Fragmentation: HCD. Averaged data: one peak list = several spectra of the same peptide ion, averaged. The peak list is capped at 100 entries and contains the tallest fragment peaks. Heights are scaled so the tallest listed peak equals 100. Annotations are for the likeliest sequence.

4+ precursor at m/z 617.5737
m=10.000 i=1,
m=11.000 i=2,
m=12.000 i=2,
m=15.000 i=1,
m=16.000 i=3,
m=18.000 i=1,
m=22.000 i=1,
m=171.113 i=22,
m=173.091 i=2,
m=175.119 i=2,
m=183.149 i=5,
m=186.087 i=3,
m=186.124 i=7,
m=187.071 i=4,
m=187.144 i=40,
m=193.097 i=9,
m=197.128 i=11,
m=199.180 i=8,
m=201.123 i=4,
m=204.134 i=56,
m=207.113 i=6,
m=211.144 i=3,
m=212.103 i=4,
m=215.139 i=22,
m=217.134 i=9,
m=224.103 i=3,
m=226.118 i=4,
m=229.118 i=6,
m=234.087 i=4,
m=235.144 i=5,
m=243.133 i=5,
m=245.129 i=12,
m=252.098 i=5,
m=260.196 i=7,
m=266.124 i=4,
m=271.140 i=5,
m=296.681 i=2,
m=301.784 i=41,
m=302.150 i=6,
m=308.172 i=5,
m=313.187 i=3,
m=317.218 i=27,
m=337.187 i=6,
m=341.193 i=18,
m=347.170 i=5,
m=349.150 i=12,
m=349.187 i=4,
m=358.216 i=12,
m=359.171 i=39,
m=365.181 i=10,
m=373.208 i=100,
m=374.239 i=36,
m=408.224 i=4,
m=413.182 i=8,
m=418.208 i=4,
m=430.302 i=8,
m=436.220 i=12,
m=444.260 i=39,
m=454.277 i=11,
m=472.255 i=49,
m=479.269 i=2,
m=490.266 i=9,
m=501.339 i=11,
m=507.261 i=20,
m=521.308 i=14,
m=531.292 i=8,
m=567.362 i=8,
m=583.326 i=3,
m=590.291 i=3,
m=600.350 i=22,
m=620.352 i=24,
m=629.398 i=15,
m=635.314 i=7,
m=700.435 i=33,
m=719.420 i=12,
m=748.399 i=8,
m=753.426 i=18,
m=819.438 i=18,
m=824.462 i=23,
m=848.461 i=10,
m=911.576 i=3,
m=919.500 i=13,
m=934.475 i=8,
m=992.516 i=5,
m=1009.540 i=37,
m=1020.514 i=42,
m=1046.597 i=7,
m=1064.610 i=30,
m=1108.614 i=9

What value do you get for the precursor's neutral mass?
First m/z − 1.00728, then × 4: 2466.266 Da.

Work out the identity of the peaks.
b2	171.113
y2-H2O	186.124
y2	204.134
b5-H2O 2+	245.129
b3	308.172
internal QAI	313.187
y10 3+	337.187
y3	341.193
internal AYGG	349.150
y4	454.277
y5	567.362
b12-NH3 2+	590.291
b6	620.352
b7	719.420
y7	753.426
y8	824.462
b8	848.461
b9	919.500
y10-NH3	992.516
y10	1009.540
y11	1108.614

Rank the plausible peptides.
{"LGHQAIVEAYGGYVGQAGEILHGK": "99%"}

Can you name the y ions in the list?
y2, y3, y4, y5, y7, y8, y10 and y11.

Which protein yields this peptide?
Bifunctional protein TrpGD (trpGD, P00904), residues 85 to 108.

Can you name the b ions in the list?
b2, b3, b6, b7, b8 and b9.

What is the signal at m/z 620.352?
The peak at m/z 620.352 is assigned to b6, which represents the first 6 residues (LGHQAI), charge 1+.